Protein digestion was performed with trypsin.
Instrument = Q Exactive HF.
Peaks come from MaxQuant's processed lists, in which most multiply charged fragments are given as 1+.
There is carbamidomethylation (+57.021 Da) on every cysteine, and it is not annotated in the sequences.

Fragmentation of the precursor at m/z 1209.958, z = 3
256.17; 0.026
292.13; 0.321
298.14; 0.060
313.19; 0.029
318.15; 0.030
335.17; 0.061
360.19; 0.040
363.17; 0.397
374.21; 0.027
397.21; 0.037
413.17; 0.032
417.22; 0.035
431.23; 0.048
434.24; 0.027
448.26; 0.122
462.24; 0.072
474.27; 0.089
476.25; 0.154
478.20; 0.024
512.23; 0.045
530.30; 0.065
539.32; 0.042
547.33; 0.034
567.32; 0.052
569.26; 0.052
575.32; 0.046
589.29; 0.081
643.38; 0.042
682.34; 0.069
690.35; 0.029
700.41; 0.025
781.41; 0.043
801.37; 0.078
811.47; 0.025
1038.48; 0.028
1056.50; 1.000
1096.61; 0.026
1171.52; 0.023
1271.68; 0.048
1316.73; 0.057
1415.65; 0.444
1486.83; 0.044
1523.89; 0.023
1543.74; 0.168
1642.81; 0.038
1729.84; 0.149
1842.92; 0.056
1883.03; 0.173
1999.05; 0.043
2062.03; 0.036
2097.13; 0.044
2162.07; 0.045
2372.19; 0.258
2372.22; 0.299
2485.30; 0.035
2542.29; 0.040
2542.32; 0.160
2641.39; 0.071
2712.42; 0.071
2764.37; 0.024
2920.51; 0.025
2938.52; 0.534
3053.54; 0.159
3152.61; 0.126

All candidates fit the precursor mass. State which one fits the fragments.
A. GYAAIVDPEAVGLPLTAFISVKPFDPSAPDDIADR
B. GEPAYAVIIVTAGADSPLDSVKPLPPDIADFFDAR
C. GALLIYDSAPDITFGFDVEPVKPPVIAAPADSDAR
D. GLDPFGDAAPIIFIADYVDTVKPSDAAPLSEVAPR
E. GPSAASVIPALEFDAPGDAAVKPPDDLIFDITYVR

(A)
b and y ions matched in the spectrum: 25 for A, 0 for B, 0 for C, 0 for D and 1 for E.

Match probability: 99%
Fragment assignments:
- y4, 474.27
- y5, 589.29
- y7, 801.37
- y10, 1056.50
- y11, 1171.52
- y13, 1415.65
- y14, 1543.74
- y15, 1642.81
- y16, 1729.84
- y17, 1842.92
- y20, 2162.07
- y22, 2372.22
- y23, 2485.30
- y24, 2542.32
- y24^2, 1271.68
- y25, 2641.39
- y26, 2712.42
- y28, 2938.52
- y29, 3053.54
- y30, 3152.61
- b3, 292.13
- b4, 363.17
- b5, 476.25
- b6, 575.32
- b7, 690.35
- y10-H2O, 1038.48
- y28-H2O, 2920.51
- a4, 335.17
- a5, 448.26
- a6, 547.33
- internal AAI, 256.17
- internal PEA, 298.14
- internal PEAV, 397.21
- internal DPEA, 413.17
- internal PDDIA, 512.23
- internal PLTAF, 530.30
- internal PEAVGL, 567.32
- internal PLTAFI, 643.38